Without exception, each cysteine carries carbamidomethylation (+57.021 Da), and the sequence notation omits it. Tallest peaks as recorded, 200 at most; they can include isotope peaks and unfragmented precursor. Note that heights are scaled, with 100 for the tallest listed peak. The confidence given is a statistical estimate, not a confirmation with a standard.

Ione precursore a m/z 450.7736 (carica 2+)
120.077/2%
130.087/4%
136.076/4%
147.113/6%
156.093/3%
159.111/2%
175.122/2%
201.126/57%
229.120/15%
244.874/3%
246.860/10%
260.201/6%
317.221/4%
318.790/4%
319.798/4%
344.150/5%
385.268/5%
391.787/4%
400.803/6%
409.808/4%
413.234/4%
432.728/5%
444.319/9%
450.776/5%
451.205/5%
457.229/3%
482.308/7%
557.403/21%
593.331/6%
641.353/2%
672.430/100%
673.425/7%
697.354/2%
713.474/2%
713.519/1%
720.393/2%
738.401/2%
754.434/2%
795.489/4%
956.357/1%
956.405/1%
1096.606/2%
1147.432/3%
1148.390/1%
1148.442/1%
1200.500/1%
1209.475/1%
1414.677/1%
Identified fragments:
ion	m/z
y1	147.11
y2	260.20
y4	444.32
y5	557.40
y6	672.43
b2	229.12
b3	344.15
b4	457.23
b6	641.35
b7	754.43
y1-NH3	130.09
a2	201.13
parent++	450.78
Proposed peptide: DLDIAILK (99%)
Chemical formula: C41H73N9O13
Bond coverage: 5 of 7
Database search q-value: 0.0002
Protein: Clathrin assembly protein (CEY00_Acc22674, A0A2R6Q375)
Species: Actinidia chinensis
Precursor neutral mass: 899.533 Da
Order taken from the database: D1-L2, A5-I6

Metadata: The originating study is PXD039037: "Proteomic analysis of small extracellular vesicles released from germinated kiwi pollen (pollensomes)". The sample under study is from Actinidia chinensis. The proteins underwent trypsin digestion. Spectra were acquired on TripleTOF 6600.